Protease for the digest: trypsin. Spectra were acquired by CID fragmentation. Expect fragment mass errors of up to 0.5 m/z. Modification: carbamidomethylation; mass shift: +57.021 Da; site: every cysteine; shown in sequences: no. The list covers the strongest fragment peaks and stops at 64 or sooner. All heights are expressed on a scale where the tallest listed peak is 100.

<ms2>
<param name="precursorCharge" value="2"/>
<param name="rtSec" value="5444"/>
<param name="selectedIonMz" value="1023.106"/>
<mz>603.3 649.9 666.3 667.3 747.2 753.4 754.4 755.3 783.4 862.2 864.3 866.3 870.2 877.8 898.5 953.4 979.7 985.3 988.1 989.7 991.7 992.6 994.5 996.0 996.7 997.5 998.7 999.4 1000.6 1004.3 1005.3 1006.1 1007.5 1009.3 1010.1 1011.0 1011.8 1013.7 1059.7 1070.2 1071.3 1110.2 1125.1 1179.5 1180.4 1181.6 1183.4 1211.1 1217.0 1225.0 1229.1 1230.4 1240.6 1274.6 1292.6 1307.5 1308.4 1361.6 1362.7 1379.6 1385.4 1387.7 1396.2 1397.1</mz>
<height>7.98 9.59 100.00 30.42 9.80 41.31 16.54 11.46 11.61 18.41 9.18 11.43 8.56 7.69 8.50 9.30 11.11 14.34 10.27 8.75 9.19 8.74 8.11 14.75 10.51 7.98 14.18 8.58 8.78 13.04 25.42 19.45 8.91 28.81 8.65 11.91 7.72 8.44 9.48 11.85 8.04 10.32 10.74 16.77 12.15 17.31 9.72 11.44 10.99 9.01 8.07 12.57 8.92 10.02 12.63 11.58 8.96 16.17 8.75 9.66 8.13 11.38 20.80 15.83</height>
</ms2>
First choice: VPIAILGAELDSISPPALLR
Confidence: 90%
Modifications: none; Formula: C94H161N23O27; Monoisotopic mass: 2044.1932 Da; Explained intensity: 32%; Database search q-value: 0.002; Order taken from the database: V1-E9, L10-D11, S12-I13, P15-R20
Assigned peaks: y6 = 666.3 | y6 13C = 667.3 | y7 = 753.4 | y7 13C = 754.4 | b9 = 864.3 | y9 = 953.4 | y11 = 1181.6 | b13-H2O = 1274.6 | b13 = 1292.6 | b14-H2O = 1361.6 | b14-H2O 13C = 1362.7 | b14 = 1379.6